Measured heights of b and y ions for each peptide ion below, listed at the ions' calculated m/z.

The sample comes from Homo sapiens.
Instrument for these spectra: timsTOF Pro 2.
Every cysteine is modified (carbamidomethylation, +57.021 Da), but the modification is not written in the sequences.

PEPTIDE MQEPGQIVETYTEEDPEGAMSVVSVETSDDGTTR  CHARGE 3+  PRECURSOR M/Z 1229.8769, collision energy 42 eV
276.167 : 610 (y2)
377.214 : 351 (y3)
389.149 : 883 (b3)
549.263 : 779 (y5)
584.260 : 740 (y11^2)
664.290 : 468 (y6)
671.282 : 727 (b6)
751.322 : 468 (y7)
784.366 : 701 (b7)
852.369 : 195 (y8)
883.434 : 831 (b8)
969.441 : 506 (y19^2)
981.412 : 143 (y9)
1012.477 : 818 (b9)
1080.480 : 662 (y10)
1091.476 : 675 (y21^2)
1113.525 : 597 (b10)
1155.998 : 312 (y22^2)
1167.512 : 1000 (y11)
1266.581 : 571 (y12)
1276.588 : 338 (b11)
1288.053 : 688 (y24^2)
1365.649 : 286 (y13)
1377.635 : 130 (b12)
1403.098 : 377 (y26^2)
1452.632 : 480 (y27^2)
1452.681 : 156 (y14)
1506.678 : 130 (b13)
1509.174 : 143 (y28^2)
1583.722 : 312 (y15)
1635.721 : 130 (b14)
1650.241 : 312 (y31^2)

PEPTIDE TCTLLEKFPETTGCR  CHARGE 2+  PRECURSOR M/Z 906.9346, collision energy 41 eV
363.133 : 573 (b3)
392.171 : 87 (y3)
476.217 : 507 (b4)
493.219 : 147 (y4)
589.301 : 200 (b5)
718.344 : 293 (b6)
723.309 : 646 (y6)
820.362 : 580 (y7)
967.430 : 1000 (y8)
993.507 : 307 (b8)
1095.525 : 307 (y9)
1224.568 : 393 (y10)
1337.652 : 287 (y11)
1450.736 : 253 (y12)
1551.784 : 73 (y13)

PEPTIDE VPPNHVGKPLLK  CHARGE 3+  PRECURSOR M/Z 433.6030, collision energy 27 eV
260.197 : 513 (y2)
377.763 : 782 (y7^2)
446.292 : 167 (y8^2)
470.334 : 1000 (y4)
503.314 : 423 (y9^2)
545.283 : 564 (b5)
551.840 : 128 (y10^2)
600.367 : 295 (y11^2)
655.450 : 603 (y6)
754.519 : 282 (y7)
891.577 : 744 (y8)
926.521 : 205 (b9)
1039.605 : 526 (b10)

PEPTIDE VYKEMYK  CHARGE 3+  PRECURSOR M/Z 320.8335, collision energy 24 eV
310.176 : 371 (y2)
349.681 : 486 (y5^2)
441.217 : 1000 (y3)
520.277 : 143 (b4)
570.259 : 314 (y4)
698.354 : 300 (y5)

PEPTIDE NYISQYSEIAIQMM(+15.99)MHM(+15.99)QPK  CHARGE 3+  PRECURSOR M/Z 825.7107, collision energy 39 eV
244.166 : 526 (y2)
278.114 : 1000 (b2)
372.224 : 495 (y3)
391.198 : 505 (b3)
478.230 : 284 (b4)
519.260 : 242 (y4)
533.221 : 242 (y8^2)
597.250 : 274 (y9^2)
606.288 : 116 (b5)
653.792 : 505 (y10^2)
656.318 : 295 (y5)
689.311 : 705 (y11^2)
745.853 : 432 (y12^2)
769.352 : 116 (b6)
787.359 : 105 (y6)
810.374 : 526 (y13^2)
853.890 : 274 (y14^2)
935.422 : 621 (y15^2)
985.426 : 653 (b8)
999.451 : 989 (y16^2)
1042.967 : 726 (y17^2)
1099.509 : 484 (y18^2)
1116.483 : 516 (b18^2)
1193.493 : 537 (y9)
1306.578 : 358 (y10)
1377.615 : 105 (y11)
1619.741 : 105 (y13)